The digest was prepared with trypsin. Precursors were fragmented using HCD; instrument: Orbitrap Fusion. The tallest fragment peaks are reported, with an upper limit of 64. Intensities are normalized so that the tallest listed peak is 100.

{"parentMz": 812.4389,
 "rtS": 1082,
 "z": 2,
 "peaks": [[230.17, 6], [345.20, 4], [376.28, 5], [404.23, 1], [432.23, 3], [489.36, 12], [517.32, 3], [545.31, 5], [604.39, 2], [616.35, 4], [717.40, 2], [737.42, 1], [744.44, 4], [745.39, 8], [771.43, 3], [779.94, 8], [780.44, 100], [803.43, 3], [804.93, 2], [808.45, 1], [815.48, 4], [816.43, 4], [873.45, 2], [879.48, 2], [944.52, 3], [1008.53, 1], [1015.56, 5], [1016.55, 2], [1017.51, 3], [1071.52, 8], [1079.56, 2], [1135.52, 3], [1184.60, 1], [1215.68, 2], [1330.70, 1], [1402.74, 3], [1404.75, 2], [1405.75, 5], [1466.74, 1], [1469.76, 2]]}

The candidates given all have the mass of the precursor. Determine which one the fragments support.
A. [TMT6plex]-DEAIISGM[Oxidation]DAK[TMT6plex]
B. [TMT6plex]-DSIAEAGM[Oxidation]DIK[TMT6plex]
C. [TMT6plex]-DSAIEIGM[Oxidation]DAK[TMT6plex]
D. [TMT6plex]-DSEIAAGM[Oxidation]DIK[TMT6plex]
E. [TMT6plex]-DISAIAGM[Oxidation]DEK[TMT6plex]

B. Matched b and y ions by option: 3 for A, 15 for B, 7 for C, 11 for D and 6 for E.

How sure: 99%
Annotated peaks:
precursor-CH4SO 2+: 780.44
y2: 489.36
b5: 745.39
b9-CH4SO: 1071.52
cleaved tag: 230.17
y1: 376.28
b3: 545.31
y8-CH4SO: 1015.56
y5-CH4SO: 744.44
b4: 616.35
b6: 816.43
y6-CH4SO: 815.48
b1: 345.20
b2: 432.23
a3: 517.32
b9: 1135.52
precursor-H2O 2+: 803.43
y7-CH4SO: 944.52
b7: 873.45
y8: 1079.56
y10-CH4SO: 1215.68
a5: 717.40
y6: 879.48
y3: 604.39
y5: 808.45
b10-CH4SO: 1184.60
y7: 1008.53
a2: 404.23